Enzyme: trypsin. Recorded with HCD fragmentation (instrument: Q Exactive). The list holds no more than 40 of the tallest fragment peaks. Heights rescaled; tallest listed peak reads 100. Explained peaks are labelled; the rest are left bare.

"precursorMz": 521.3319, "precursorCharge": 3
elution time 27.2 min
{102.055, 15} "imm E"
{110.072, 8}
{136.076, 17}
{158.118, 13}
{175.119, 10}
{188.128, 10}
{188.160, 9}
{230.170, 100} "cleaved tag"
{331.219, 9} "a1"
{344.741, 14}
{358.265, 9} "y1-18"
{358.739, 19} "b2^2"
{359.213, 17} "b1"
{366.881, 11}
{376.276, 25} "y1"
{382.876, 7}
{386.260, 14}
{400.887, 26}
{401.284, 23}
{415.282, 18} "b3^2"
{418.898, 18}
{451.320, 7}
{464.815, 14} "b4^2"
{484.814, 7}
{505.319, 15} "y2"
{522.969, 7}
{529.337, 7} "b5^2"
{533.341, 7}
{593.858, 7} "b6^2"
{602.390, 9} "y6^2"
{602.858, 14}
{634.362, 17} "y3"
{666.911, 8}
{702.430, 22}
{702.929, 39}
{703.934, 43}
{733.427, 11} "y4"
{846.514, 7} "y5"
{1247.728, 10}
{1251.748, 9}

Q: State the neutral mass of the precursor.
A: The calculation (m/z − 1.00728) × 3 returns 1560.974 Da.

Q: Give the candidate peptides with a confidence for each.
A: (tmt)-EK(tmt)LVEEK(tmt)
Conf.: 99%

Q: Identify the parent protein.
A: Uveal autoantigen with coiled-coil domains and ankyrin repeats (Uaca, Q8CGB3), residues 1089 to 1095.

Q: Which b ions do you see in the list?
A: b1, b2, b3, b4, b5 and b6.

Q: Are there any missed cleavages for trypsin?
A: 1, on the C-terminal side of K2.

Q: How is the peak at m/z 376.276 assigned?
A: m/z 376.276, ion y1, the last residue (K), charge 1+.